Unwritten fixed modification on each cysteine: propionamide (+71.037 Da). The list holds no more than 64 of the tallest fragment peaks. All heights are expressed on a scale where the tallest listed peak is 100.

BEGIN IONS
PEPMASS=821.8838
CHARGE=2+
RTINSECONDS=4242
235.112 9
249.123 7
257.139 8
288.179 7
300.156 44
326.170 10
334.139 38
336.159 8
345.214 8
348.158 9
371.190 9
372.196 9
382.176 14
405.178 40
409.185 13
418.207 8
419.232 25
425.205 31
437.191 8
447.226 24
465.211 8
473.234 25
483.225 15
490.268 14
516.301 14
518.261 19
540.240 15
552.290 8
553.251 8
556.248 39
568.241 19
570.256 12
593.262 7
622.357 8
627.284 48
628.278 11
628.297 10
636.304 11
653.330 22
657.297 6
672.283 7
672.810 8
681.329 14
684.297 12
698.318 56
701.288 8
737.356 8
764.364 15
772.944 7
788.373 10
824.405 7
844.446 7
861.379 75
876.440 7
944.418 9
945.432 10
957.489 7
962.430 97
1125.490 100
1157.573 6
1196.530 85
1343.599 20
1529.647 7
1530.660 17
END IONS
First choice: IGEFAYTYAAMYDK
Certainty: 99%
Modifications: none; Formula: C77H107N15O23S; Monoisotopic mass: 1641.7385 Da; Precursor error: +8.9 ppm; Share of listed intensity explained: 70%; Bond coverage: 10 of 13; Protein: NAD(P)H dehydrogenase [quinone] 1 (NQO1, P15559); Location: 122-135; Species: Homo sapiens; Neutral mass: 1641.753 Da; Stretches of unproven order: G2-E3, Y12-K14
Interpreted peaks: 300.16: b3, 334.14: int GEF, 348.16: int EFA, 382.18: int FAY, 405.18: int GEFA, 419.23: a4, 425.21: y3, 447.23: b4, 483.23: int FAYT, 490.27: a5, 518.26: b5, 556.25: y4, 627.28: y5, 653.33: a6, 681.33: b6, 698.32: y6, 764.36: b7-18, 861.38: y7, 944.42: y8-18, 945.43: b8, 962.43: y8, 1125.49: y9, 1196.53: y10, 1343.60: y11, 1529.65: y13

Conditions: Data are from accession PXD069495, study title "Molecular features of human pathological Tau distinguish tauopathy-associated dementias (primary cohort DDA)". The specimen is from Homo sapiens. Sample details: material: cerebral cortex; clinical group: Alzheimer disease; extract: sarkosyl-insoluble fraction. Protein cleavage by trypsin. Instrument used: timsTOF Pro.